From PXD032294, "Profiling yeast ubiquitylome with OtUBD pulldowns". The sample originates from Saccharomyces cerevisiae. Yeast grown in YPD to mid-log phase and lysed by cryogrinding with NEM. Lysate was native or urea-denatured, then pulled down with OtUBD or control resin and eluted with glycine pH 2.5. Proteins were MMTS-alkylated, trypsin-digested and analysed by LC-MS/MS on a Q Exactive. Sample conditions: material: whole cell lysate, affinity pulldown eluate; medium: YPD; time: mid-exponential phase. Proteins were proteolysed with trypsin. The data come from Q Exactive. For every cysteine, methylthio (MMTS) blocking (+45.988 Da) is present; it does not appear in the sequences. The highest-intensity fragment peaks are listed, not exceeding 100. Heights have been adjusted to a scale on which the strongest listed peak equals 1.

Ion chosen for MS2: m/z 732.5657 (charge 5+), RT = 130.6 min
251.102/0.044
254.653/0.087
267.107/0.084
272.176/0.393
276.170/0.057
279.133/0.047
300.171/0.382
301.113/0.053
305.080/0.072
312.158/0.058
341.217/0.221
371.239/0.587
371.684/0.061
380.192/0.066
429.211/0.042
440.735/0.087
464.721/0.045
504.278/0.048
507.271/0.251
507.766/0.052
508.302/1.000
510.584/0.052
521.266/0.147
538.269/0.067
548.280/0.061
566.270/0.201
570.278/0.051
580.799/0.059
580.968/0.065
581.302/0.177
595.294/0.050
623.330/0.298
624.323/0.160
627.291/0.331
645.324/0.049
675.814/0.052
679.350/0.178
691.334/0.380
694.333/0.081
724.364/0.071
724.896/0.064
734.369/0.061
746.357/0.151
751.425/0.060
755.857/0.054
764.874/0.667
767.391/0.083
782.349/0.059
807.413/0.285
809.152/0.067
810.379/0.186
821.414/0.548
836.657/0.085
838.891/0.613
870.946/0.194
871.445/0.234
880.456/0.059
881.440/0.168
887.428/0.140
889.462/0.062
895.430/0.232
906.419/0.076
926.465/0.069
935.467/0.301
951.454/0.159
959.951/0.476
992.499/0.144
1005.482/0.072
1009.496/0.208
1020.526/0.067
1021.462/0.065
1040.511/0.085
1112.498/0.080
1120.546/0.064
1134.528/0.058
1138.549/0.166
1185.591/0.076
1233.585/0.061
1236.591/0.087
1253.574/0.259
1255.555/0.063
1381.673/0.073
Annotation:
m/z 254.653: y4++
m/z 267.107: EH internal
m/z 272.176: a2
m/z 276.170: FK internal
m/z 300.171: b2
m/z 371.239: y3
m/z 380.192: y9+++
m/z 429.211: b3
m/z 440.735: y7++
m/z 504.278: IFKD internal
m/z 508.302: y4
m/z 521.266: b8++
m/z 566.270: b4
m/z 580.968: y14+++
m/z 623.330: y5
m/z 627.291: y10++
m/z 645.324: b10++
m/z 679.350: b5
m/z 691.334: y11++
m/z 751.425: y6
m/z 755.857: y12-H2O++
m/z 764.874: y12++
m/z 807.413: b6
m/z 810.379: b13++
m/z 821.414: y13++
m/z 838.891: b14++
m/z 870.946: y14++
m/z 871.445: y14++ M+1
m/z 880.456: y7
m/z 887.428: b7-NH3
m/z 895.430: b15++
m/z 926.465: y15-H2O++
m/z 935.467: y15++
m/z 951.454: y24+++
m/z 959.951: b16++
m/z 1009.496: y8
m/z 1020.526: y17++
m/z 1120.546: y28+++
m/z 1138.549: y9
m/z 1185.591: y20++
m/z 1253.574: y10
m/z 1381.673: y11
Rank 1: IWEHLQPHFTTNDGLEVIFKDEEEKDHPVR, very strong, 99%
Modified residues: none
Chemical formula: C165H244N44O51
Share of listed intensity explained: 74%
Cleavages seen: 22 of 29
Protein: tRNA-aminoacylation cofactor ARC1 (ARC1, P46672)
Residues the ladder does not order: I1-W2, P7-H8, F9-T10, T11-D13, P28-R30